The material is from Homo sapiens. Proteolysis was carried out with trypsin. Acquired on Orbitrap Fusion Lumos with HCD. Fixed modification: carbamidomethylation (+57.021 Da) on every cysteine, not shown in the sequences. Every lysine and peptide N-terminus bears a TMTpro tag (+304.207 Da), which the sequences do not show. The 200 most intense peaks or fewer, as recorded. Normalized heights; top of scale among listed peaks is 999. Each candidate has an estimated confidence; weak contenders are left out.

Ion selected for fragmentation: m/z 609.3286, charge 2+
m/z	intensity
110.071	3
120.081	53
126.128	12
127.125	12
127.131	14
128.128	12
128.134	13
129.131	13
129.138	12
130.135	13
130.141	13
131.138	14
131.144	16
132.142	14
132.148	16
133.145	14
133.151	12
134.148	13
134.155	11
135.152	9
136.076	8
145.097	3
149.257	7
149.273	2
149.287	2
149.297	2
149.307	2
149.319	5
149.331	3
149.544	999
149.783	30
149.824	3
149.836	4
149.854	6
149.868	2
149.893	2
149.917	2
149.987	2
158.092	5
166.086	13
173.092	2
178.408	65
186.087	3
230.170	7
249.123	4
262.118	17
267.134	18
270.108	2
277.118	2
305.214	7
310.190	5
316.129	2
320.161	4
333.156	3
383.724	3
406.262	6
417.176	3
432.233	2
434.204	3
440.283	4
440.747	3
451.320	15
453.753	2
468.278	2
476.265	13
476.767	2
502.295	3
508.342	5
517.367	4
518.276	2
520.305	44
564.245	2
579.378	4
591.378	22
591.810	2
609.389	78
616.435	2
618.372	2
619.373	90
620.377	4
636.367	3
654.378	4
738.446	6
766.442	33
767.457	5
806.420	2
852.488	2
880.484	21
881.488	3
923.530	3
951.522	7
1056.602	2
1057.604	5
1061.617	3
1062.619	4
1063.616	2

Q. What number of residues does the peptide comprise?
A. It contains 8 residues.

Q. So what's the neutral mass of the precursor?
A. Multiplying (m/z − 1.00728) by 2 gives a neutral mass of 1216.643 Da.

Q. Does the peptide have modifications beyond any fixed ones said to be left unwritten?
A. No, none to report.

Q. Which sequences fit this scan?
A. TNVFNATF - 0.99

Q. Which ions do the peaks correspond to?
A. [(120.081, "F immonium"), (126.128, "reporter ion"), (127.125, "reporter ion"), (127.131, "reporter ion"), (128.128, "reporter ion"), (128.134, "reporter ion"), (129.131, "reporter ion"), (129.138, "reporter ion"), (130.135, "reporter ion"), (130.141, "reporter ion"), (131.138, "reporter ion"), (131.144, "reporter ion"), (132.142, "reporter ion"), (132.148, "reporter ion"), (133.145, "reporter ion"), (133.151, "reporter ion"), (134.148, "reporter ion"), (134.155, "reporter ion"), (135.152, "reporter ion"), (166.086, "y1"), (249.123, "y2-18"), (267.134, "y2"), (305.214, "cleaved tag"), (320.161, "y3-18"), (333.156, "int. FNA"), (406.262, "b1"), (434.204, "y4-18"), (502.295, "b2-18"), (520.305, "b2"), (591.378, "a3"), (619.373, "b3"), (620.377, "b3 isotope"), (738.446, "a4"), (766.442, "b4"), (852.488, "a5"), (880.484, "b5"), (881.488, "b5 isotope"), (923.530, "a6"), (951.522, "b6")]